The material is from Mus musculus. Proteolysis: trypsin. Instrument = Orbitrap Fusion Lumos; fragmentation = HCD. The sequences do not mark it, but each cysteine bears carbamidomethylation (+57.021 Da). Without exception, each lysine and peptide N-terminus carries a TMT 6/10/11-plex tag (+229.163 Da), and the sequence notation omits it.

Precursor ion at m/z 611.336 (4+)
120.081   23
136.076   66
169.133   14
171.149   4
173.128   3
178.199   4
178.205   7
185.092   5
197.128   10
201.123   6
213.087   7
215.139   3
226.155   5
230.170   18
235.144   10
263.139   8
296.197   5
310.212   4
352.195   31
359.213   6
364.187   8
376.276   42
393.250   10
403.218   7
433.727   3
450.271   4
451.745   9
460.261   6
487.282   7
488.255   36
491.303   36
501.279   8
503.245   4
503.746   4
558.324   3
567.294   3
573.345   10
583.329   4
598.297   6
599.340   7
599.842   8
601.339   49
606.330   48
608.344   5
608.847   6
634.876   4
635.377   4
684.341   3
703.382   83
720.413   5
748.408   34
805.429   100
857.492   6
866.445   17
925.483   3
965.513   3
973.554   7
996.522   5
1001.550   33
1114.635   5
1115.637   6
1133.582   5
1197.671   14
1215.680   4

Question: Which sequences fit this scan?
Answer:
1. EEIFGPVLTVYVYPDDK 99%

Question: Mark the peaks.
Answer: 805.429 is b5+, 703.382 is y4+, 136.076 is imm Y, 601.339 is b3+, 606.330 is y3+, 376.276 is y1+, 491.303 is y2+, 488.255 is b2+, 748.408 is b4+, 1001.550 is b7+, 352.195 is y4++, 120.081 is imm F, 230.170 is whole tag, 866.445 is y5+, 1197.671 is b9-H2O+, 169.133 is PV-CO internal, 235.144 is VY-CO internal, 573.345 is a3+, 197.128 is PV internal, 263.139 is VY internal, 364.187 is TVY internal, 973.554 is a7+, 213.087 is PD internal, 460.261 is a2+, 1115.637 is b8+ iso1, 201.123 is TV internal, 359.213 is b1+, 720.413 is a4+, 1114.635 is b8+, 185.092 is PD-CO internal, 583.329 is b3-H2O+, 1215.680 is b9+, 310.212 is PVL internal, 173.128 is TV-CO internal, 433.727 is y5++, 215.139 is LT internal, 965.513 is y6+

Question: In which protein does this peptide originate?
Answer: Delta-1-pyrroline-5-carboxylate dehydrogenase, mitochondrial (Aldh4a1, Q8CHT0), residues 445 to 461.

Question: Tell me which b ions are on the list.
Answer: b1, b2, b3, b4, b5, b7, b8 and b9.

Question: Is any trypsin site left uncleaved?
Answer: There are none.